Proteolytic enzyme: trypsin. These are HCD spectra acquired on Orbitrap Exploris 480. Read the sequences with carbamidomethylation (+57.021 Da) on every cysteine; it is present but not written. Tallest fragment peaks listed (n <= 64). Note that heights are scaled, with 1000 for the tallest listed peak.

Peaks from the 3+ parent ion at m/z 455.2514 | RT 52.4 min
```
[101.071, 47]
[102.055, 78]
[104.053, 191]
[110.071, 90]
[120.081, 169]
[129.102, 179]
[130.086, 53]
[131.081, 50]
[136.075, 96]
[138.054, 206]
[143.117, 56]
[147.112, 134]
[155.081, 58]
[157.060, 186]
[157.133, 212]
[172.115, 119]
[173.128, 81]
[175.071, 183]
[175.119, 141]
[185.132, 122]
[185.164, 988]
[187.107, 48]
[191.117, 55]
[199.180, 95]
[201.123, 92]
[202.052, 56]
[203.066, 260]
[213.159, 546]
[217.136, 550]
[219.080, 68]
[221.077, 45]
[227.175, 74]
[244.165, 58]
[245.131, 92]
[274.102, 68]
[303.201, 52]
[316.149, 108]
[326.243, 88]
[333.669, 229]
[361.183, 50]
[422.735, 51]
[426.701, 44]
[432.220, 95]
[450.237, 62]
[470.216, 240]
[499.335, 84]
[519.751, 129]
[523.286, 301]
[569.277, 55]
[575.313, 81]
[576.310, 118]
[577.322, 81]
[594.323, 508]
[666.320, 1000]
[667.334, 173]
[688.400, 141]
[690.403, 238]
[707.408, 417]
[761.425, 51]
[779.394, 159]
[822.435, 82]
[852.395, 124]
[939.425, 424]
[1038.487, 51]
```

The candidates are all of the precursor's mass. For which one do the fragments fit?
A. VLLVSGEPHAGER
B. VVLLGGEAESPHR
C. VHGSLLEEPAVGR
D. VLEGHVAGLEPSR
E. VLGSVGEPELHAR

The answer is VLLVSGEPHAGER, option A.

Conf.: 0.99
Labelled peaks:
102.06  imm E
110.07  imm H
175.12  y1
185.16  a2
213.16  b2
274.10  int SGE
326.24  b3
333.67  y6²⁺
361.18  y3
426.70  y8²⁺
432.22  y4
470.22  y9²⁺
519.75  y10²⁺
569.28  y5
852.40  y8
939.43  y9
1038.49  y10
Another precursor seems to contribute: SDLAGYGVK, 2+, precursor 455.24. Ions: y1 147.11, b2 203.07, y3 303.20, b3 316.15, y5 523.29, y6 594.32, y7 707.41, y8 822.44